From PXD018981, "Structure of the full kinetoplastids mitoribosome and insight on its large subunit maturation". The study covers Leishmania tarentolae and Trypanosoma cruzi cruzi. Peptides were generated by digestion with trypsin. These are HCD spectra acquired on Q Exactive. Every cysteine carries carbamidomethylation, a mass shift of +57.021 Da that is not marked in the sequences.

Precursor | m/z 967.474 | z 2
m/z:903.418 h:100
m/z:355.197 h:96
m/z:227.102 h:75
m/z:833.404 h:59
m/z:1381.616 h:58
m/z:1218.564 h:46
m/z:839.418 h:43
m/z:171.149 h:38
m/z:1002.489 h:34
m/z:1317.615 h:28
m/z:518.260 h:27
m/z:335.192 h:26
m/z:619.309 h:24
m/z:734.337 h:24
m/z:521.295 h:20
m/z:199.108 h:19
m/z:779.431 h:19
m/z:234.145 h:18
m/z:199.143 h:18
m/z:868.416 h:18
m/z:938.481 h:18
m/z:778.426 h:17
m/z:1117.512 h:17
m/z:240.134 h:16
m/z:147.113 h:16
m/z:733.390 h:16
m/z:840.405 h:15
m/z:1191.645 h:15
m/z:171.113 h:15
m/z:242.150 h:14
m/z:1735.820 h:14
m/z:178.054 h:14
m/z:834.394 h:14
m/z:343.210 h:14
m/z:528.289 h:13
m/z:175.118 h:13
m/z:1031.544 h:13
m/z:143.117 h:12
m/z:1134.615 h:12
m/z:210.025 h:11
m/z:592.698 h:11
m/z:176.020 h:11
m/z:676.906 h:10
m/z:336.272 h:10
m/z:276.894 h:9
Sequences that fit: {"VVPEKYTDVPMM(+15.99)ANPAR": "50%", "VVPEKYTDVPM(+15.99)MANPAR": "40%"}
Precursor neutral mass: 1932.933 Da
Matched peaks (top candidate):
175.12 y1
343.21 y3
528.29 y5
903.42 y8
1002.49 y9
1117.51 y10
1218.56 y11
1381.62 y12
1735.82 y15
868.42 y15(2+)
199.14 b2
1031.54 b9
839.42 y8-CH4SO
171.15 a2
355.20 internal PEK
518.26 internal PEKY
619.31 internal PEKYT
734.34 internal PEKYTD